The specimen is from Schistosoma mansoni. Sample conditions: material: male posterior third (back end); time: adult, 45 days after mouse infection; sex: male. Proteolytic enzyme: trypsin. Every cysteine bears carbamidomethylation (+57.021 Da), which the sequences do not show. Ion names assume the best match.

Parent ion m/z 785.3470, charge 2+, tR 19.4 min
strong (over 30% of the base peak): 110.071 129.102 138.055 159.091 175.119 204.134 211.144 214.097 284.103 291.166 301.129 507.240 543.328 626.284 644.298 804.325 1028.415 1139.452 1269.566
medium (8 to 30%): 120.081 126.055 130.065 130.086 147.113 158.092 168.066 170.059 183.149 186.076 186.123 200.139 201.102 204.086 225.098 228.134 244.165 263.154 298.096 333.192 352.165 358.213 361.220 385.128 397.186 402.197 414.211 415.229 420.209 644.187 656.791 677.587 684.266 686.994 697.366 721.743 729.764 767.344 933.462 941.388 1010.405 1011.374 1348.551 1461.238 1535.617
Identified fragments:
y1: 147.11
y2: 204.13
y3: 291.17
y4: 420.21
y5: 507.24
y6: 644.30
y7: 804.33
y8: 941.39
y9: 1028.42
y11: 1269.57
b2: 301.13
b3: 414.21
y1-H2O: 129.10
y1-NH3: 130.09
y2-H2O: 186.12
y4-H2O: 402.20
y6-H2O: 626.28
y9-H2O: 1010.41
y10-NH3: 1139.45
b2-NH3: 284.10
b3-NH3: 397.19
b11-H2O: 1348.55
NL-CO internal: 200.14
SH internal: 225.10
NL internal: 228.13
HC internal: 298.10
SHC internal: 385.13
Imm-H: 110.07
Imm-W: 159.09
Potential peptides:
1. WNLQSHCHSESGK 99%
Modifications: only the fixed ones
Molecular formula: C65H96N22O22S
Calculated monoisotopic mass: 1568.6790 Da
Error: +0.3 ppm
Explained intensity: 61%
Cleavages seen: 11 of 12
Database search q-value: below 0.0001
Precursor neutral mass: 1568.679 Da
Order not fixed by the main ion series: W1-N2